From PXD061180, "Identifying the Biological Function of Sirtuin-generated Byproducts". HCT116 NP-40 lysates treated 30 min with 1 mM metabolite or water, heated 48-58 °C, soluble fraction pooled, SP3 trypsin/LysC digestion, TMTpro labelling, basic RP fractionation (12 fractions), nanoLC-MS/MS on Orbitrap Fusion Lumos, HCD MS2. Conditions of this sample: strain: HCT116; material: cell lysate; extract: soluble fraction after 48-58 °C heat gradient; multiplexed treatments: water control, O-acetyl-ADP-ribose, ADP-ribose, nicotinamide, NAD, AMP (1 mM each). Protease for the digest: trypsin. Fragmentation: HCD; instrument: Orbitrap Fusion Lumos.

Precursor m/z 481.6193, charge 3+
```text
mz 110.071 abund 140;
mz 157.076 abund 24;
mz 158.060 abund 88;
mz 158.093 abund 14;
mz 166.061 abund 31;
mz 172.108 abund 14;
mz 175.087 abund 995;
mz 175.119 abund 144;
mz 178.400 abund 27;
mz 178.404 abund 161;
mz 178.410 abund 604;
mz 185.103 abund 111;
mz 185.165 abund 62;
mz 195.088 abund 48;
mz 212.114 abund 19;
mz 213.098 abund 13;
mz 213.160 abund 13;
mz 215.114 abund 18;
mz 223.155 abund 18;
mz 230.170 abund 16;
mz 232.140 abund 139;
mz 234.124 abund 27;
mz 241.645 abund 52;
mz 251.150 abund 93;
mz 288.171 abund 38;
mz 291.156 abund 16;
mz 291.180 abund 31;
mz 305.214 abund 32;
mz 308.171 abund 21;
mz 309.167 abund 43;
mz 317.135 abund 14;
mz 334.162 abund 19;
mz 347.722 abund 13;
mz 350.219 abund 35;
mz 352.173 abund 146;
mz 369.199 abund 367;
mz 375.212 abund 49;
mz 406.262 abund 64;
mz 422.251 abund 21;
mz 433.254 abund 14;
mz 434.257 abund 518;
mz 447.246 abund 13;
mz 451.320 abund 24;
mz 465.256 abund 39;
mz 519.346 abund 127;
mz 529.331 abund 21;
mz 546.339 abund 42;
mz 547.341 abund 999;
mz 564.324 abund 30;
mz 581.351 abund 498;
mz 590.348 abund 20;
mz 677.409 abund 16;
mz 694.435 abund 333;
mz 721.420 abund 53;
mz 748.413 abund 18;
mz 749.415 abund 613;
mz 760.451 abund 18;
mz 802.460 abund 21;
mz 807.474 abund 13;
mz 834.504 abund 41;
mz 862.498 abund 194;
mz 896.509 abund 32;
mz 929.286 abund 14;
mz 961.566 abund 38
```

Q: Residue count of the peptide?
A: A total of 9 residues.

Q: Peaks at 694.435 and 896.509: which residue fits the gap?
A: The spacing of 202.074 matches tryptophan (W) with oxidation, whose residue mass is 202.074.

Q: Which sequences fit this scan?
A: [TMTpro]-ELW[Oxidation]LVIHGR (0.90)

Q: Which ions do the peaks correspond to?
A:
ion	m/z
b2	547.341
b3	749.415
b1	434.257
y5	581.351
y3	369.199
y6	694.435
b4	862.498
y3-NH3	352.173
y1	175.119
Imm-H	110.071
y2	232.140
a2	519.346
y3 2+	185.103
internal-IH	251.150
a1	406.262
internal-LV-CO	185.165
a3	721.420
y4 2+	241.645
internal-HG	195.088
a4	834.504
y4-NH3	465.256
b5	961.566
internal-VIH	350.219
y7	896.509
whole tag	305.214
y5 2+	291.180
y5-NH3	564.324
internal-IHG	308.171
b2-H2O	529.331
internal-IH-CO	223.155
y2-NH3	215.114
y6-NH3	677.409
y1-NH3	158.093
y6 2+	347.722
internal-LV	213.160